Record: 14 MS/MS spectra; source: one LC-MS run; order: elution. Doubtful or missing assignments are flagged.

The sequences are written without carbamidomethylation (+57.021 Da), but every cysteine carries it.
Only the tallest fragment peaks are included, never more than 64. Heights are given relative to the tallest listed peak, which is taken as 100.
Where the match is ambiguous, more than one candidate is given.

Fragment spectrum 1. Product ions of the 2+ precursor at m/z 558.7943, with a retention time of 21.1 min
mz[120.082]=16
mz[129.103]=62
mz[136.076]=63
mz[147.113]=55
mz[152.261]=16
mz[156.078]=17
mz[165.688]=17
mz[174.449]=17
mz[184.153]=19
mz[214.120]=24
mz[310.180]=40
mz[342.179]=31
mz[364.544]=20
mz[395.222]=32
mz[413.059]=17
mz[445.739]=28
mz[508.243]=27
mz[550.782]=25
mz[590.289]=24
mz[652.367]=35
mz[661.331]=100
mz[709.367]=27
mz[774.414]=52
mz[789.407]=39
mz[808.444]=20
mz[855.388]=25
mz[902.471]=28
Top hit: VNQLASAEQR at M+1
Chance of being right: 90%
Other candidates: none
Theoretical neutral mass: 1114.5731 Da
Matched peaks:
- 214.120: b2
- 342.179: b3
- 590.289: y5
- 661.331: y6
- 774.414: y7
- 902.471: y8

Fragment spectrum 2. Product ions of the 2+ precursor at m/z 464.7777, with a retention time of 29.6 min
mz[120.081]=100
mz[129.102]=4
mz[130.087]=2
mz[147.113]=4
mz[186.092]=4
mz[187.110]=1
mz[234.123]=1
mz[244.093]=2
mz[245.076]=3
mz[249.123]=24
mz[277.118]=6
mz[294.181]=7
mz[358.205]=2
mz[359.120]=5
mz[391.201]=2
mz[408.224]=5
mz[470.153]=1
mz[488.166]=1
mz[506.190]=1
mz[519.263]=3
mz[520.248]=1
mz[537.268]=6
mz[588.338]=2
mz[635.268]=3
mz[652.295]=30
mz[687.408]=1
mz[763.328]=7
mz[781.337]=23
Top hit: AGIVVASPSK
Chance of being right: 80%
Other candidates: none
Matched peaks:
- 129.102: y1-18
- 130.087: y1-17
- 147.113: y1
- 588.338: y6
- 687.408: y7

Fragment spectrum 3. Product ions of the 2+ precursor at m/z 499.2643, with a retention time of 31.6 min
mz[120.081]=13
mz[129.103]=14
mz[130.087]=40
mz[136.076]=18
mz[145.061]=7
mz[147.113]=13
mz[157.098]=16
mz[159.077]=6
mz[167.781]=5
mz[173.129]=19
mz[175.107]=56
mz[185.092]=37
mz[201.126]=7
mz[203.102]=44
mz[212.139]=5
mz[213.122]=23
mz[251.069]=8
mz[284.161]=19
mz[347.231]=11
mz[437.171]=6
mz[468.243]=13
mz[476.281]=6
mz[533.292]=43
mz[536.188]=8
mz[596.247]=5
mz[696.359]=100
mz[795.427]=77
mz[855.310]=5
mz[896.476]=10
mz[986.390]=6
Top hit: TTVYGESIK
Chance of being right: 99%
Other candidates: none
Theoretical neutral mass: 996.5128 Da
Matched peaks:
- 129.103: y1-18
- 130.087: y1-17
- 136.076: imm(Y)
- 147.113: y1
- 173.129: int TV-28
- 175.107: a2
- 185.092: b2-18
- 201.126: int TV
- 203.102: b2
- 284.161: b3-18
- 347.231: y3
- 437.171: int YGES
- 533.292: y5
- 696.359: y6
- 795.427: y7
- 896.476: y8

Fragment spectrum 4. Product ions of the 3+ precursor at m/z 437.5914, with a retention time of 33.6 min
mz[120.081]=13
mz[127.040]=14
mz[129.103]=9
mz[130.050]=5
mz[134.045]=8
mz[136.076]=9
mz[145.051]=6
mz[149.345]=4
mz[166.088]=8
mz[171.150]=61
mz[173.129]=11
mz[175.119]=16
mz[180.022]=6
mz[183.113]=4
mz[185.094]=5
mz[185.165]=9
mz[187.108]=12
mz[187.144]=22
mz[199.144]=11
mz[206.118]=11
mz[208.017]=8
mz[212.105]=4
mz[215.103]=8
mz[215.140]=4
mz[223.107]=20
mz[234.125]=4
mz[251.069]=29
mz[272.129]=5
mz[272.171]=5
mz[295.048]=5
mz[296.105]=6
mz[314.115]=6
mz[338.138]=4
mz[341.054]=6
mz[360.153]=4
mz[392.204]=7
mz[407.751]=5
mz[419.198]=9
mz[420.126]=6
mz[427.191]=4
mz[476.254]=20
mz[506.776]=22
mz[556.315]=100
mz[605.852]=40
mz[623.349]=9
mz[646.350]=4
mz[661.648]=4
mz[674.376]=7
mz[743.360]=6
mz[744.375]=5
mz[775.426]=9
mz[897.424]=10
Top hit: VVVIRPNEVER at M+1
Chance of being right: 99%
Other candidates: none
Theoretical neutral mass: 1308.7514 Da
Matched peaks:
- 171.150: a2
- 175.119: y1
- 199.144: b2
- 212.105: int PN
- 506.776: y8(2+)
- 556.315: y9(2+)
- 605.852: y10(2+)
- 743.360: y6

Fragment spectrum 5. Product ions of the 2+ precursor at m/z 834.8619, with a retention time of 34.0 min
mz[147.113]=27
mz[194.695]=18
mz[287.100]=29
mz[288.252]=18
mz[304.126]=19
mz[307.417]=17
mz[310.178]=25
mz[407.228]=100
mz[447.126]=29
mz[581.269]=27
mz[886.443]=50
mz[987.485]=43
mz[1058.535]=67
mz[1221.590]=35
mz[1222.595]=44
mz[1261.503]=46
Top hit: DGNCYATGGHLDPYK at M+1
Chance of being right: 99%
Other candidates: none
Theoretical neutral mass: 1666.7046 Da
Matched peaks:
- 147.113: y1
- 287.100: b3
- 310.178: y2
- 407.228: y3
- 447.126: b4
- 886.443: y8
- 987.485: y9
- 1058.535: y10
- 1221.590: y11
- 1222.595: y11 iso1
- 1261.503: b12

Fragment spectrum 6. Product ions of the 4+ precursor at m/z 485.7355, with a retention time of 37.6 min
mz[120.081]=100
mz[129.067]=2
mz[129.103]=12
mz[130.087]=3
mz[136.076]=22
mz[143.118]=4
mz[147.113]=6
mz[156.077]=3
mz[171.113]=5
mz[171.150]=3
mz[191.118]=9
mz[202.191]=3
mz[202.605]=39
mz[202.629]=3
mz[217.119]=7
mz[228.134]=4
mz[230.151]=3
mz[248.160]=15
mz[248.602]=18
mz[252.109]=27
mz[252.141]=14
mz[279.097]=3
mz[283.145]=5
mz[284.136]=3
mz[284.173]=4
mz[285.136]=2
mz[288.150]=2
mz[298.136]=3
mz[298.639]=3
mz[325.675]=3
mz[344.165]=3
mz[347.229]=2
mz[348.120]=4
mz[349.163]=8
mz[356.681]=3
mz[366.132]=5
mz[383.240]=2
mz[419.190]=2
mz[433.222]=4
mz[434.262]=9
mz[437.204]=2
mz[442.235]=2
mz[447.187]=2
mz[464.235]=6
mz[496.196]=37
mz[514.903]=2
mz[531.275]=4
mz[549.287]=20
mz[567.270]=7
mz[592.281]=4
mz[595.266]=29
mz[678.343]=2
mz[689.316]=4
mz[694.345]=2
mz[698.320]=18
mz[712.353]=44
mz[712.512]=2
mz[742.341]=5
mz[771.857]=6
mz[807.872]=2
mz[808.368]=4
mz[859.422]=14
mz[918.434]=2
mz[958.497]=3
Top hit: AGVVAFPDHQENYEVHK
Chance of being right: 95%
Other candidates: none
Theoretical neutral mass: 1938.9224 Da
Matched peaks:
- 120.081: imm(F)
- 129.067: b2
- 129.103: y1-18
- 130.087: y1-17
- 136.076: imm(Y)
- 147.113: y1
- 228.134: b3
- 284.173: y2
- 383.240: y3
- 514.903: y12(3+)
- 567.270: b11-18(2+)
- 592.281: y9(2+)
- 689.316: y11-18(2+)
- 698.320: y11(2+)
- 771.857: y12(2+)
- 918.434: y7

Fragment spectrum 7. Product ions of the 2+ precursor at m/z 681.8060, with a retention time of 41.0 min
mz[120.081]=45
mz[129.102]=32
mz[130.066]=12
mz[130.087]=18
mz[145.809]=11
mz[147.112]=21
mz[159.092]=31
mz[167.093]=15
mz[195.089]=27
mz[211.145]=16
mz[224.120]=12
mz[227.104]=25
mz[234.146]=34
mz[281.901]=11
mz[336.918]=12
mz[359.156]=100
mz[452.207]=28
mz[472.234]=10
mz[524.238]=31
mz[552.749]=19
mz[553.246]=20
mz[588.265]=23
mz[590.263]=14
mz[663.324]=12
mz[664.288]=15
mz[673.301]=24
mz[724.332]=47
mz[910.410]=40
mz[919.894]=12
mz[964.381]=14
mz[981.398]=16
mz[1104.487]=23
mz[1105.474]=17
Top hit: WAGHWGGDNFSK at M+1
Chance of being right: 99%
Other candidates: none
Theoretical neutral mass: 1360.5949 Da
Matched peaks:
- 120.081: imm(F)
- 129.102: y1-18
- 130.087: y1-17
- 147.112: y1
- 159.092: imm(W)
- 167.093: int GH-28
- 195.089: int GH
- 234.146: y2
- 452.207: b4
- 524.238: y9(2+)
- 552.749: y10(2+)
- 553.246: y10(2+) iso1
- 588.265: y11(2+)
- 724.332: y7
- 910.410: y8
- 964.381: b9-17
- 981.398: b9
- 1104.487: y10

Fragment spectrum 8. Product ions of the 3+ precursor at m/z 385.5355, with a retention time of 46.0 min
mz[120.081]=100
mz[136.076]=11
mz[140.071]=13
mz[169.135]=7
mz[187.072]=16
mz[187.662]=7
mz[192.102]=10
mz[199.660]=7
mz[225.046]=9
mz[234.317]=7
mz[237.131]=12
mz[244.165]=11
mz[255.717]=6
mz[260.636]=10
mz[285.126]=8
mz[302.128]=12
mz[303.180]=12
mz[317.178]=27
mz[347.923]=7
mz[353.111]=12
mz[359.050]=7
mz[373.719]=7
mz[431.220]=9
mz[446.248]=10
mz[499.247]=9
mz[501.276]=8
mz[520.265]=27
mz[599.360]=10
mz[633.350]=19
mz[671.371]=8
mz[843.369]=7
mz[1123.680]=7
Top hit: ERPHLIFGEG
Chance of being right: 70%
Other candidates: none
Matched peaks:
- 120.081: imm(F)
- 187.072: y2-18
- 260.636: b4(2+)
- 317.178: b5(2+)
- 373.719: b6(2+)
- 520.265: b4
- 633.350: b5

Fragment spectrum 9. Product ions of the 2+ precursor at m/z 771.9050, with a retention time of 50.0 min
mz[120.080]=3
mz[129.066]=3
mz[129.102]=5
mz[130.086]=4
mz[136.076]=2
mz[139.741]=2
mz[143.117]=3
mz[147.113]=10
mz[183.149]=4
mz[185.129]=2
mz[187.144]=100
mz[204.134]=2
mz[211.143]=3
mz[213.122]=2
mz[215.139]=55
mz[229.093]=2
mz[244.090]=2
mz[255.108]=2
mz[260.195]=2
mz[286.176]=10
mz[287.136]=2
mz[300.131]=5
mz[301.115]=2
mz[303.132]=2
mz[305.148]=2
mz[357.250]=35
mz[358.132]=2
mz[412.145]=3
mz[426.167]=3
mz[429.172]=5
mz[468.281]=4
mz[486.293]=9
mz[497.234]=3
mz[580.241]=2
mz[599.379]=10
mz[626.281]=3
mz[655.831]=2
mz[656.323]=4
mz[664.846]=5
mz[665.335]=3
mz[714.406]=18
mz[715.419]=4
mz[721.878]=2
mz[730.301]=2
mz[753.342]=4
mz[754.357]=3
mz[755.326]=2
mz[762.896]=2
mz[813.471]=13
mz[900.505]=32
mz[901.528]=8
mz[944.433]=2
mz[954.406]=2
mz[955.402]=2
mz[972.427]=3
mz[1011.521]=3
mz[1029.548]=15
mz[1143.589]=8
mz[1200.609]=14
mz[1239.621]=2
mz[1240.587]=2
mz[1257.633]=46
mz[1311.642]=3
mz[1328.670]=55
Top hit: TLAGGNESVDLEPIK
Chance of being right: 99%
Other candidates: none
Theoretical neutral mass: 1541.7937 Da
Matched peaks:
- 129.066: int AG
- 129.102: y1-18
- 130.086: y1-17
- 147.113: y1
- 183.149: int PI-28
- 185.129: int LA
- 187.144: a2
- 211.143: int PI
- 215.139: b2
- 229.093: int GGN
- 260.195: y2
- 286.176: b3
- 300.131: int AGGN
- 301.115: int GNE
- 357.250: y3
- 468.281: y4-18
- 486.293: y4
- 497.234: b6-17
- 599.379: y5
- 626.281: b7-17
- 655.831: y13-18(2+)
- 656.323: y13-17(2+)
- 714.406: y6
- 762.896: precursor-18(2+)
- 813.471: y7
- 900.505: y8
- 944.433: b10
- 1029.548: y9
- 1143.589: y10
- 1200.609: y11
- 1239.621: y12-18
- 1257.633: y12
- 1311.642: y13-17
- 1328.670: y13

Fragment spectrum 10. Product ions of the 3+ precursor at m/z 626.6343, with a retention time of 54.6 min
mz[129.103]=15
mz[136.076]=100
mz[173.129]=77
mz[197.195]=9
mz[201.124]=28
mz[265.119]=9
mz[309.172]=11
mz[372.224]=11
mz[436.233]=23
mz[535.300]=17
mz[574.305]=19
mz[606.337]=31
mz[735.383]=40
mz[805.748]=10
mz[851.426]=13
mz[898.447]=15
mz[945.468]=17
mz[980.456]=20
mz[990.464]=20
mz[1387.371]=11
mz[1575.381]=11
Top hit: KCTIAYNEYEAVFNR
Chance of being right: 90%
Other candidates: none
Theoretical neutral mass: 1876.8778 Da
Matched peaks:
- 136.076: imm(Y)
- 436.233: y3
- 535.300: y4
- 574.305: b5
- 606.337: y5
- 735.383: y6
- 898.447: y7
- 980.456: b8

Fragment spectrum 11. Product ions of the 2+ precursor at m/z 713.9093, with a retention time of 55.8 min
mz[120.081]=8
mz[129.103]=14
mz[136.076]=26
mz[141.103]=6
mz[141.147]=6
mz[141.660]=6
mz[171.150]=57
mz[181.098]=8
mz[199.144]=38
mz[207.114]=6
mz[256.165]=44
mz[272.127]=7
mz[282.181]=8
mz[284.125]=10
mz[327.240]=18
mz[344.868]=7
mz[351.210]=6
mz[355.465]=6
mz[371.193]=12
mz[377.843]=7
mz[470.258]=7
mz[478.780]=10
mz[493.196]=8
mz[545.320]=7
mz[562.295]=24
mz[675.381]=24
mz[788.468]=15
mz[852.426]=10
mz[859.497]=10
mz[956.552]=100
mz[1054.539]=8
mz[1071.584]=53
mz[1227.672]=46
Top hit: VVGVDPALITASGAR at M+1
Chance of being right: 99%
Other candidates: none
Theoretical neutral mass: 1424.7987 Da
Matched peaks:
- 171.150: a2
- 199.144: b2
- 256.165: b3
- 272.127: int GVD
- 282.181: int PAL
- 284.125: int DPA
- 371.193: int VGVD
- 470.258: b5
- 478.780: y10(2+)
- 562.295: y6
- 675.381: y7
- 788.468: y8
- 859.497: y9
- 956.552: y10
- 1054.539: y11-17
- 1071.584: y11
- 1227.672: y13

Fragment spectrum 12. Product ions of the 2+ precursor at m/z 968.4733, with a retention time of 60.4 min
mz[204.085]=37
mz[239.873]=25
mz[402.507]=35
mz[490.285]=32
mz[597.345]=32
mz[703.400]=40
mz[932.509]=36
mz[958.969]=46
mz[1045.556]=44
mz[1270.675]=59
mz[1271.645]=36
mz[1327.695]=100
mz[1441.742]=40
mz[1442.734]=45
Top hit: TSTGFNGPGANIDNVALMR at M+1
Chance of being right: 90%
Other candidates: none
Theoretical neutral mass: 1933.9316 Da
Matched peaks:
- 490.285: y4
- 703.400: y6
- 958.969: precursor-18(2+)
- 1045.556: y9
- 1270.675: y12
- 1327.695: y13
- 1441.742: y14
- 1442.734: y14 iso1

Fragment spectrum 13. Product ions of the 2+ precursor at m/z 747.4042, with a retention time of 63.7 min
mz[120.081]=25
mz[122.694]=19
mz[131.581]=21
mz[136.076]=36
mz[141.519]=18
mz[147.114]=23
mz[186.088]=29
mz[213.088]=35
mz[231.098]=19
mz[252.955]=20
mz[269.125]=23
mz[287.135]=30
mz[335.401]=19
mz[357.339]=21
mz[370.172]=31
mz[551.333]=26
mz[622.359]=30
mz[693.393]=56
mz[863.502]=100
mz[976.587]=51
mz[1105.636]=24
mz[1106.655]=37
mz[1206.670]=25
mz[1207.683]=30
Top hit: ANTTELGLAAGVFTK at M+1
Chance of being right: 99%
Other candidates: none
Theoretical neutral mass: 1491.7933 Da
Matched peaks:
- 120.081: imm(F)
- 147.114: y1
- 186.088: b2
- 213.088: int TE-18
- 231.098: int TE
- 269.125: b3-18
- 287.135: b3
- 370.172: b4-18
- 622.359: y6
- 693.393: y7
- 863.502: y9
- 976.587: y10
- 1105.636: y11
- 1206.670: y12
- 1207.683: y12 iso1

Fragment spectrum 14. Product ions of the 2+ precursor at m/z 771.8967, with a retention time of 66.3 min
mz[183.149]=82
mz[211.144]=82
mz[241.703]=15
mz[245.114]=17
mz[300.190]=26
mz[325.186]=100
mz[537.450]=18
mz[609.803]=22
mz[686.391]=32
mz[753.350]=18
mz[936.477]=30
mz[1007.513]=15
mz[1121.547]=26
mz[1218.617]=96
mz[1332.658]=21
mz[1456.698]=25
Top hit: PLNPNAYSPNTLNK
Chance of being right: 90%
Other candidates: none
Theoretical neutral mass: 1541.7838 Da
Matched peaks:
- 183.149: a2
- 211.144: b2
- 325.186: b3
- 609.803: y11(2+)
- 686.391: y6
- 753.350: b7-17
- 936.477: y8
- 1007.513: y9
- 1121.547: y10
- 1218.617: y11
- 1332.658: y12

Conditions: Species listed for the study: Lathyrus oleraceus and Aspergillus oryzae RIB40. Sample conditions: material: aqueous extract of colonized pea; time: 7 days; medium: whole yellow pea (solid-state fermentation). Peptides were generated by digestion with trypsin. The instrument was Orbitrap Exploris 480.